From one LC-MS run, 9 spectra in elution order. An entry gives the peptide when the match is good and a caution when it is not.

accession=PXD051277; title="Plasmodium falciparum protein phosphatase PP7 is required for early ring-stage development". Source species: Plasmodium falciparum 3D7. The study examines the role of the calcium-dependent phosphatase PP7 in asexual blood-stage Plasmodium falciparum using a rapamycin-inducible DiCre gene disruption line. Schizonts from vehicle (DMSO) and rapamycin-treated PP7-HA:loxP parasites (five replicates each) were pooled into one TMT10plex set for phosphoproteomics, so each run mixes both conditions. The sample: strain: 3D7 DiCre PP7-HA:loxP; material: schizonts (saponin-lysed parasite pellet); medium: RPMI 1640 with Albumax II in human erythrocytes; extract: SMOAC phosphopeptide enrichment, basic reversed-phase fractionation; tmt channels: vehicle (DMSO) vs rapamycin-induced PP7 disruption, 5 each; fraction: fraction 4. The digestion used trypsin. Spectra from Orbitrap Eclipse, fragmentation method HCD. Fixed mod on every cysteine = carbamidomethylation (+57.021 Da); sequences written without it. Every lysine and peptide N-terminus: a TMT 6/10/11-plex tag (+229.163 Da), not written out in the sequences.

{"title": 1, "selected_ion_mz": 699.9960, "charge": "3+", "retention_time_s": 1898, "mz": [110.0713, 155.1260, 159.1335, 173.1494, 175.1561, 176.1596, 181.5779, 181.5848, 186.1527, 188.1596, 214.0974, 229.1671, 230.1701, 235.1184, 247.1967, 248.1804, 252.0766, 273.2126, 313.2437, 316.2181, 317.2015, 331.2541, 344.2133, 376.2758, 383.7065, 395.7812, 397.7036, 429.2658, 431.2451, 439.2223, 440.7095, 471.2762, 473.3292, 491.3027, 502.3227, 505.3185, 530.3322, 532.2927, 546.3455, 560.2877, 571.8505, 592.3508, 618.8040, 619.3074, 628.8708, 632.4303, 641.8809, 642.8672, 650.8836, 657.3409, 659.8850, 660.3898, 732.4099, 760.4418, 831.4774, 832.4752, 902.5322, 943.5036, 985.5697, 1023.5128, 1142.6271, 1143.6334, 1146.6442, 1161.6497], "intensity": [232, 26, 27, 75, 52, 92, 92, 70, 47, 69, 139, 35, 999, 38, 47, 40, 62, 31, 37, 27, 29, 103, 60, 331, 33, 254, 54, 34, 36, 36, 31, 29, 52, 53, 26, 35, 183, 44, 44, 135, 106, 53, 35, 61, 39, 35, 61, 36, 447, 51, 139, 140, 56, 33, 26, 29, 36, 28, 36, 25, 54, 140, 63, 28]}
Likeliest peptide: SNEPHT[Phospho]ETN[Deamidated]SSIDK (medium)
Annotation:
110.0713  Imm-H
230.1701  tag ion
317.2015  b1
376.2758  y1
397.7036  b5^2
431.2451  b2
439.2223  b6-H3PO4^2
491.3027  y2
532.2927  a3
560.2877  b3
657.3409  b4
760.4418  y5-H2O

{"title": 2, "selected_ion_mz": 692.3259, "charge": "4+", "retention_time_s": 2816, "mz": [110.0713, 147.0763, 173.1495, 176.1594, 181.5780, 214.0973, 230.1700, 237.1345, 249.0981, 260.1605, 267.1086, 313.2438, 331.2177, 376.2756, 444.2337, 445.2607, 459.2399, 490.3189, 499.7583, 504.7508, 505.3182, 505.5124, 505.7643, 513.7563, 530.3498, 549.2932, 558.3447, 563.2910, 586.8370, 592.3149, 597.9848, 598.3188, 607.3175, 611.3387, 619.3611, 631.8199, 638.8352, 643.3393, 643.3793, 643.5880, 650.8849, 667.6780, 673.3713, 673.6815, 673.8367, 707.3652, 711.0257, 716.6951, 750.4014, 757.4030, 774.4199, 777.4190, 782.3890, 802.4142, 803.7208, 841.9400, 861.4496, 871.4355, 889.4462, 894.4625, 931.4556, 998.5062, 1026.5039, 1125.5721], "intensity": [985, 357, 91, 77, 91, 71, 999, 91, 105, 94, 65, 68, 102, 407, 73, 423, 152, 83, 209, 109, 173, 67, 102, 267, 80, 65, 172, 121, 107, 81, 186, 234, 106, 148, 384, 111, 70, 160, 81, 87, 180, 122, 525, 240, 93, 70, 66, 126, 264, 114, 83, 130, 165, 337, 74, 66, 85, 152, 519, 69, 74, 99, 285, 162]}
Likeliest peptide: TNIDESHVHTNKS[Phospho]DEM[Oxidation]NLQ (low); TNIDESHVHT[Phospho]NKSDEM[Oxidation]NLQ (very low)
Source protein: J domain-containing protein (PF3D7_1142100, Q8IHU4)
Annotation, taking the likeliest candidate:
110.0713  Imm-H
147.0763  y1
230.1700  tag ion
237.1345  HV internal
260.1605  y2
331.2177  b1
445.2607  b2
504.7508  b7-H2O^2
513.7563  b7^2
530.3498  a3
558.3447  b3
563.2910  b8^2
631.8199  b9^2
673.3713  b4
673.8367  b10-NH3^2
774.4199  a5
802.4142  b5
861.4496  a6
871.4355  b6-H2O
889.4462  b6
998.5062  a7
1026.5039  b7
1125.5721  b8

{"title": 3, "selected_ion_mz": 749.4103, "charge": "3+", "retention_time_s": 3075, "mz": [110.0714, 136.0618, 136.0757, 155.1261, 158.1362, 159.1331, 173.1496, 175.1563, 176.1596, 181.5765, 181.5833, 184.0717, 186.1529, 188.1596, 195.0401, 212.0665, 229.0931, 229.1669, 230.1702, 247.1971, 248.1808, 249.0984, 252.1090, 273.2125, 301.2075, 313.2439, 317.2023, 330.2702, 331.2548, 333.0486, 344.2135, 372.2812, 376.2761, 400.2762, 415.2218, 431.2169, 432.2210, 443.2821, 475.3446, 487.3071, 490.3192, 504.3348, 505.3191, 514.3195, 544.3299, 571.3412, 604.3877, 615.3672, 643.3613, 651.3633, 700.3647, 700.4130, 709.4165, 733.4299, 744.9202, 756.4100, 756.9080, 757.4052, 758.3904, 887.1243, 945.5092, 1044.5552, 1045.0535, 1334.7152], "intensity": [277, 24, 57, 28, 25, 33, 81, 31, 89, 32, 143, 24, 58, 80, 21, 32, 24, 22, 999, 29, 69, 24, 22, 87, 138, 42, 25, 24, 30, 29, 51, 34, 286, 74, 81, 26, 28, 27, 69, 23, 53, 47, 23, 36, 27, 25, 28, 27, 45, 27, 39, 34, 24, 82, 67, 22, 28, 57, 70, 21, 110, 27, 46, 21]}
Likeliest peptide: AVNEN[Deamidated]GEKPDEEVK (high)
Source protein: DNA/RNA-binding protein ALBA4 (ALBA4, A0A5K1K8Y8)
Annotation:
230.1702  tag ion
273.2125  a1
301.2075  b1
372.2812  a2
376.2761  y1
400.2762  b2
475.3446  y2
514.3195  b3
544.3299  GEK internal
604.3877  y3
615.3672  a4
643.3613  b4
651.3633  b8^2
733.4299  y4
744.9202  y9^2
757.4052  b10^2
758.3904  b5
945.5092  y6

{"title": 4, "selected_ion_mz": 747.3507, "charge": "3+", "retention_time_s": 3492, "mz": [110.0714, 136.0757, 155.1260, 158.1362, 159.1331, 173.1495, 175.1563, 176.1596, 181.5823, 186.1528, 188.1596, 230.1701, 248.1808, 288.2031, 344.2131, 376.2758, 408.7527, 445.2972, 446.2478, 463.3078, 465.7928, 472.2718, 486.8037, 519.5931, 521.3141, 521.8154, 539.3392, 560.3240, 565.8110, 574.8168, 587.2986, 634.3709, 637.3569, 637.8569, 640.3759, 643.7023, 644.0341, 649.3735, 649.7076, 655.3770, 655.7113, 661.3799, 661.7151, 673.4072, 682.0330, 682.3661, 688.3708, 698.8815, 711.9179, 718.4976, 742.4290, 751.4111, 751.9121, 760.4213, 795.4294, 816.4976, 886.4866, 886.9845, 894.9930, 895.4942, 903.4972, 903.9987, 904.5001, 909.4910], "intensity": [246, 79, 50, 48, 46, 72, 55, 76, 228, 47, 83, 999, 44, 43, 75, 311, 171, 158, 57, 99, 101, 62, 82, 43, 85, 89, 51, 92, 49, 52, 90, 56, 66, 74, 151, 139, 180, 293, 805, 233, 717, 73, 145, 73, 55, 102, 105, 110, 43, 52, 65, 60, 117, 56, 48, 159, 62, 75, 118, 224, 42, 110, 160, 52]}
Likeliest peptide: KNDRS[Phospho]YS[Phospho]LDS[Phospho]K (low); KNDRS[Phospho]Y[Phospho]SLDS[Phospho]K (very low); KNDRSY[Phospho]S[Phospho]LDS[Phospho]K (very low)
Source protein: Basal complex transmembrane protein 1 (PF3D7_0611600, C6KSW1)
Annotation, taking the likeliest candidate:
136.0757  Imm-Y
230.1701  tag ion
376.2758  y1
408.7527  b3^2
445.2972  y2-H3PO4
486.8037  b4^2
521.3141  b5-H3PO4^2
521.8154  b5-H3PO4^2 13C
560.3240  y3-H3PO4
673.4072  y4-H3PO4
816.4976  b3

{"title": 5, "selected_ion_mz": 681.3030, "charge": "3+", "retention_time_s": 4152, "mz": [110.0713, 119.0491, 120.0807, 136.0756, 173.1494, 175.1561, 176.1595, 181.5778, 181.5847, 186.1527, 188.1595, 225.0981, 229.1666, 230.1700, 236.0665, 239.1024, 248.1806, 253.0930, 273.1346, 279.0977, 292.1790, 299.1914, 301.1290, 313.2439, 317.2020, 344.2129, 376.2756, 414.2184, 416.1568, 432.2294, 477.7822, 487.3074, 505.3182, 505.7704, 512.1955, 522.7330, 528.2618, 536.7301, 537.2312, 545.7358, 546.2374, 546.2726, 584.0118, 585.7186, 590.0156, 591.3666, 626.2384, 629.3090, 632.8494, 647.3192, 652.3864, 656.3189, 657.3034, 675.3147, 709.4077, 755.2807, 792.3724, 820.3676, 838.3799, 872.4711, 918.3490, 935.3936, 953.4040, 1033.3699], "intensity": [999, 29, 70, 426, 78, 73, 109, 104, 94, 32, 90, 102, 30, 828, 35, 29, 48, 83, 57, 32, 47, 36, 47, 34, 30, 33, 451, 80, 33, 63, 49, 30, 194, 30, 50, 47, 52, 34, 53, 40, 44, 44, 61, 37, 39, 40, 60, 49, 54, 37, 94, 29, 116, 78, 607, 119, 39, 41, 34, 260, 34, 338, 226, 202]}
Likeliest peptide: S[Phospho]DNEYDHYGFEK (high)
Source protein: GTPase-activating protein, putative (PF3D7_1114200, Q8IIL9)
Annotation:
110.0713  Imm-H
120.0807  Imm-F
136.0756  Imm-Y
225.0981  DH-CO internal
230.1700  tag ion
253.0930  DH internal
273.1346  HY-CO internal
279.0977  YD internal
301.1290  HY internal
376.2756  y1
414.2184  b2-H3PO4
416.1568  YDH internal
487.3074  y2-H2O
505.3182  y2
512.1955  b2
528.2618  b3-H3PO4
536.7301  b7-H3PO4^2
585.7186  b7^2
626.2384  b3
652.3864  y3
657.3034  b4-H3PO4
709.4077  y4
755.2807  b4
820.3676  b5-H3PO4
872.4711  y5
918.3490  b5
935.3936  b6-H3PO4
1033.3699  b6

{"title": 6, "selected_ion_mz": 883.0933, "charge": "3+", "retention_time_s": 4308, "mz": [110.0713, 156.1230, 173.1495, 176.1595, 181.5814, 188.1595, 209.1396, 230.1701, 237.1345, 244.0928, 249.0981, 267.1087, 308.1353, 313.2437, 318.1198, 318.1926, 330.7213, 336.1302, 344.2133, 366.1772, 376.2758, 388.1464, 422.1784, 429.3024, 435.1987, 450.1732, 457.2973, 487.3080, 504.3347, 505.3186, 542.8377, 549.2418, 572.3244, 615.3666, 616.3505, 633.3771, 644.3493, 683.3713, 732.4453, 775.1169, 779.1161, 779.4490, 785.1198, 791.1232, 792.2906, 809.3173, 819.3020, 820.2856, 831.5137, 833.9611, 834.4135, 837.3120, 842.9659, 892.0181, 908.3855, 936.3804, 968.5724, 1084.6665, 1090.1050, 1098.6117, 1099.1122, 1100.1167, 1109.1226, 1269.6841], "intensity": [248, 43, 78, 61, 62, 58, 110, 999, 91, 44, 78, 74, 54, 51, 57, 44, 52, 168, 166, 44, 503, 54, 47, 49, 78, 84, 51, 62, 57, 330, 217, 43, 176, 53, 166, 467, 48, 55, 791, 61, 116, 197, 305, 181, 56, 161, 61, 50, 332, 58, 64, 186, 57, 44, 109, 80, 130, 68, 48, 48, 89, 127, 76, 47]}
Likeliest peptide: NIDKS[Phospho]SS[Phospho]DIS[Phospho]LERQK (very low); NIDKS[Phospho]S[Phospho]SDIS[Phospho]LERQK (very low); NIDKSS[Phospho]S[Phospho]DIS[Phospho]LERQK (very low)
Annotation, taking the likeliest candidate:
230.1701  tag ion
330.7213  y3^2
344.2133  b1
376.2758  y1
429.3024  a2
457.2973  b2
487.3080  y2-NH3
504.3347  y2
542.8377  y7-H3PO4^2
572.3244  b3
1084.6665  y7-H3PO4

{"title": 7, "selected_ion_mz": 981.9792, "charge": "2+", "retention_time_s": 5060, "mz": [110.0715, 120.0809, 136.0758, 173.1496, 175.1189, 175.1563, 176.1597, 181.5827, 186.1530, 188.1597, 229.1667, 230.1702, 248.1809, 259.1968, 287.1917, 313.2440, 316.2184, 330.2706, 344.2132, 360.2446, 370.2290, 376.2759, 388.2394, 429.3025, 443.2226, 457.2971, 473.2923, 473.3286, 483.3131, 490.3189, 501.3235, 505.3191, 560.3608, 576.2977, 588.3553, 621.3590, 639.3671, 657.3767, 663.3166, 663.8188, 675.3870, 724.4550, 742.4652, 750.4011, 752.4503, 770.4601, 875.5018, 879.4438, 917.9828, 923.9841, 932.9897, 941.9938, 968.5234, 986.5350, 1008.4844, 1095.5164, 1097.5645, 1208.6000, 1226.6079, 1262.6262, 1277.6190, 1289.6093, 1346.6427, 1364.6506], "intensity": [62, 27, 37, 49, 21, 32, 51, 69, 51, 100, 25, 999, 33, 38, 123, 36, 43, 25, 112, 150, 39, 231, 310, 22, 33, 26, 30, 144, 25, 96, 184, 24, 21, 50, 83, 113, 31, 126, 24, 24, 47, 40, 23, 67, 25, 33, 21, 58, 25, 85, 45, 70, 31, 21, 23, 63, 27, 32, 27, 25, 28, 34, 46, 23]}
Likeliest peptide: GTISS[Phospho]ISEEEMNK (fairly high)
Source protein: Ubiquitin regulatory protein, putative (PF3D7_0808300, Q8IAS1)
Annotation:
230.1702  tag ion
259.1968  a1
287.1917  b1
360.2446  a2
370.2290  b2-H2O
376.2759  y1
388.2394  b2
473.2923  y2-NH3
473.3286  a3
483.3131  b3-H2O
490.3189  y2
501.3235  b3
560.3608  a4
588.3553  b4
621.3590  y3
657.3767  b5-H3PO4
750.4011  y4
770.4601  b6-H3PO4
879.4438  y5
932.9897  precursor-H3PO4^2
986.5350  b8-H3PO4
1008.4844  y6
1095.5164  y7
1208.6000  y8
1277.6190  y9-H3PO4
1364.6506  y10-H3PO4

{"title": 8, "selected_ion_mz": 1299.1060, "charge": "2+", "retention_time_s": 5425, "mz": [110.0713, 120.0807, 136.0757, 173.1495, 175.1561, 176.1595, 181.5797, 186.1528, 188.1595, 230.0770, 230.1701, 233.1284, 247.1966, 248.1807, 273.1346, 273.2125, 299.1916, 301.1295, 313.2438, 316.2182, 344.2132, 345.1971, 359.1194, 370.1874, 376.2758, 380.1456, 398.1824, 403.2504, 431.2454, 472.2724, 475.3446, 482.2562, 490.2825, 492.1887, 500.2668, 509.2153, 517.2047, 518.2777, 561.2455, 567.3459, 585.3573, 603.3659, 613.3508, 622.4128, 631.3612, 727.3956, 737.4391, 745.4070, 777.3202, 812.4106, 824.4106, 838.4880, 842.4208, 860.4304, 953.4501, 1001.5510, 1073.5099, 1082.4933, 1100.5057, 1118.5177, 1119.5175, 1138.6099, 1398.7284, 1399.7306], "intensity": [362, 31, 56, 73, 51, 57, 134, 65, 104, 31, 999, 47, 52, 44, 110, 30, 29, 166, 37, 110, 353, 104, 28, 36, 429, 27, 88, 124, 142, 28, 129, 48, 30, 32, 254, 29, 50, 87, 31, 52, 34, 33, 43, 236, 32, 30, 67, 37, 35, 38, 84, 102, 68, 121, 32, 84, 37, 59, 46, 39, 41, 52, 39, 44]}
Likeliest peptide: NSSINDEEPY[Phospho]HYTN[Deamidated]FVK with an M+1 precursor (fairly high)
Source protein: Uncharacterized protein (PF3D7_0822900, Q8IB63)
Annotation:
110.0713  Imm-H
120.0807  Imm-F
136.0757  Imm-Y
230.0770  ND internal
230.1701  tag ion
273.1346  HY-CO internal
301.1295  HY internal
316.2182  a1
344.2132  b1
359.1194  NDE internal
376.2758  y1
380.1456  YTN[Deamidated] internal
403.2504  a2
431.2454  b2
475.3446  y2
490.2825  a3
500.2668  b3-H2O
517.2047  HYTN[Deamidated] internal
518.2777  b3
603.3659  a4
613.3508  b4-H2O
622.4128  y3
631.3612  b4
727.3956  b5-H2O
737.4391  y4
745.4070  b5
838.4880  y5
842.4208  b6-H2O
860.4304  b6
1001.5510  y6
1100.5057  b8-H2O
1118.5177  b8
1119.5175  b8 13C
1138.6099  y7

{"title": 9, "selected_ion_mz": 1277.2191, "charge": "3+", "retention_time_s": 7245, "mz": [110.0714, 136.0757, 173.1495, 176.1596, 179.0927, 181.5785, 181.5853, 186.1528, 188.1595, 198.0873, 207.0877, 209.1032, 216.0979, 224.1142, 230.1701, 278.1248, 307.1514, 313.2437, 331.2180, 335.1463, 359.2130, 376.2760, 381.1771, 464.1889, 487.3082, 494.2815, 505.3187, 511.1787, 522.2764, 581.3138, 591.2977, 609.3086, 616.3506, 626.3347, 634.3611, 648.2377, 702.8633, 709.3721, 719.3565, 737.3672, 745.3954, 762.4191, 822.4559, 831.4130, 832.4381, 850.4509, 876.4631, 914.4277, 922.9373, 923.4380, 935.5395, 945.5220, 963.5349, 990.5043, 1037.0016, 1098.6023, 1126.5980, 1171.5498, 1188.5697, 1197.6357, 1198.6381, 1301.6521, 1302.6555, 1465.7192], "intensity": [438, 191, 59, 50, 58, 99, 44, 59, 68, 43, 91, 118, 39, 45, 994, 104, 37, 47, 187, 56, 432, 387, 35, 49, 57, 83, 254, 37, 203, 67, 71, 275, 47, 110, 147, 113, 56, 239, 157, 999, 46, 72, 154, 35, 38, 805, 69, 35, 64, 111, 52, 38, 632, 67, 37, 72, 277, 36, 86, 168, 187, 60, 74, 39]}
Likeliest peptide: EYSQILYAHS[Phospho]QES[Phospho]DINYIS[Phospho]ENNQEEK (fairly high); EYSQILYAHS[Phospho]QESDINY[Phospho]IS[Phospho]ENNQEEK (very low); EYSQILYAHSQES[Phospho]DINY[Phospho]IS[Phospho]ENNQEEK (very low)
Source protein: Vacuolar protein sorting-associated protein 33, putative (PF3D7_0935200, Q8I2G8)
Annotation, taking the likeliest candidate:
110.0714  Imm-H
136.0757  Imm-Y
198.0873  SQ-H2O internal
209.1032  AH internal
216.0979  SQ internal
230.1701  tag ion
331.2180  a1
359.2130  b1
376.2760  y1
487.3082  y2-H2O
494.2815  a2
505.3187  y2
522.2764  b2
581.3138  a3
591.2977  b3-H2O
609.3086  b3
616.3506  y3-H2O
634.3611  y3
709.3721  a4
719.3565  b4-H2O
737.3672  b4
745.3954  y4-NH3
762.4191  y4
822.4559  a5
832.4381  b5-H2O
850.4509  b5
876.4631  y5
935.5395  a6
945.5220  b6-H2O
963.5349  b6
990.5043  y6
1098.6023  a7
1126.5980  b7
1188.5697  y8-H3PO4
1197.6357  b8
1198.6381  b8 13C
1301.6521  y9-H3PO4
1302.6555  y9-H3PO4 13C